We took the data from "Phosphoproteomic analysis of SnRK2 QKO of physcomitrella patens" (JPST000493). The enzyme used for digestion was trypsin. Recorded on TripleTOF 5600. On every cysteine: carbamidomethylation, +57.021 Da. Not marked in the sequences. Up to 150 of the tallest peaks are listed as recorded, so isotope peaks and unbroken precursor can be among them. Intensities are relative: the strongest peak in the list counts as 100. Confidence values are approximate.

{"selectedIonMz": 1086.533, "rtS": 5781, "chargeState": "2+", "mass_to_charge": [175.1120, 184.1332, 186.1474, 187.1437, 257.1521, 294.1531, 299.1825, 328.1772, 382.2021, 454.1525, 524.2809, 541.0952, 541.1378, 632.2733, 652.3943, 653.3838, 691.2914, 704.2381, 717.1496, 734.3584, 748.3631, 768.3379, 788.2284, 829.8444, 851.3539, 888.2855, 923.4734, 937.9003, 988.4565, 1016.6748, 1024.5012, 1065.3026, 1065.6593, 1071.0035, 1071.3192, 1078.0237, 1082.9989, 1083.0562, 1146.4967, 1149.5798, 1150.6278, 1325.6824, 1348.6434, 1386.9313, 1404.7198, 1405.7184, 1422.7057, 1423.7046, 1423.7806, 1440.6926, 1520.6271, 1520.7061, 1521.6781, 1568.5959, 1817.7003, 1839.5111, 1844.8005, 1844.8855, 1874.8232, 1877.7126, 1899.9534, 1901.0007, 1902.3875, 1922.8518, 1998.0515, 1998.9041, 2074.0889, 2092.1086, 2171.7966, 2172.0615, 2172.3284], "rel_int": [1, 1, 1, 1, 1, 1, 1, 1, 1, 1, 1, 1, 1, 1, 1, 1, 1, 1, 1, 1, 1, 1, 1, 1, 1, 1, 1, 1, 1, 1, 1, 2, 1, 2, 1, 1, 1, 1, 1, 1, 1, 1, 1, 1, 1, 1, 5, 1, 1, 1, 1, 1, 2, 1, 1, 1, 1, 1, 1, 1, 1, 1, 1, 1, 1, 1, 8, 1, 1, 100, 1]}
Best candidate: GGVNPVKPGTNQPGT[+79.9663]LQGGGTR
Confidence in the match: 0.25
Other candidates: GGVNPVKPGTNQPGTLQGGGT[+79.9663]R (prob. 0.20); GGVNPVKPGT[+79.9663]NQPGTLQGGGTR (prob. 0.10)
The peaks do not settle the modification site.
Observed mass: 2171.051 Da
Fragment assignments for the first candidate:
ion	m/z
b6	524.28
precursor-NH3++	1078.02
b12	1149.58
y15-H3PO4	1422.71
y15-H3PO4 13C	1423.70
y15	1520.71
y18	1844.89
b21-H3PO4	1899.95
precursor	2172.06